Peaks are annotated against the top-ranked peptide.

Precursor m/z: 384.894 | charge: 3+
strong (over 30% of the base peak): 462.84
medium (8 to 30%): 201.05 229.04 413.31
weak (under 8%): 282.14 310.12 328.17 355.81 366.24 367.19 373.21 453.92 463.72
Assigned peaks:
* 355.81 = y7^2
* 413.31 = y8^2 +D
* 462.84 = y9^2 +V
* 229.04 = b2 +DL
* 201.05 = a2
Peptide call: DLVDGAPKPLK 90%
Mods: none
Chemical formula: C52H89N13O16
Explained intensity: 91%
Cleavages seen: 3 of 10

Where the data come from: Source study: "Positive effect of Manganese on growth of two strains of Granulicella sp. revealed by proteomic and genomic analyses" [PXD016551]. The sample was sourced from Granulicella sp. Experimental condition: strain: 5B5; genome: CP046444; material: cells (cytosolic protein extract); time: day 4 of growth; medium: PSYL5 medium. Proteins were cut into peptides with trypsin. Tandem mass spectra were obtained on LTQ Orbitrap Velos by means of CID fragmentation. Fragments were measured at unit resolution, so match them within 0.5 m/z.